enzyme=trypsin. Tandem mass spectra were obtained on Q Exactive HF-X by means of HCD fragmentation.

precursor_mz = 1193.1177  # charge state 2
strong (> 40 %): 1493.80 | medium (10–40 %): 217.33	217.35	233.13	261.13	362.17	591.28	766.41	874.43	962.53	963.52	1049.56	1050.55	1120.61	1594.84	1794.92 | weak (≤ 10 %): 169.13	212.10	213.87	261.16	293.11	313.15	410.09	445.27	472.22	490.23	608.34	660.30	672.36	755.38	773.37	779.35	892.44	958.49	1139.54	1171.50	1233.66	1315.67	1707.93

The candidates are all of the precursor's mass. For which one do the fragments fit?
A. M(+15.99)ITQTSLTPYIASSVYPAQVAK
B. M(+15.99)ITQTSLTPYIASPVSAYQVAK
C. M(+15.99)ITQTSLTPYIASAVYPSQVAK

B
Series b and y, matched ions: 13 for A, 15 for B and 13 for C.

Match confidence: 99%
Fragment assignments:
a2 233.13
b2 261.13
b3 362.17
y4 445.27
b4-18 472.22
b4 490.23
b5 591.28
y5 608.34
b6-18 660.30
y7 766.41
b7-18 773.37
b8-18 874.43
b8 892.44
y9 962.53
y10 1049.56
y11 1120.61
y12 1233.66
y14 1493.80
y15 1594.84
y16 1707.93
y17 1794.92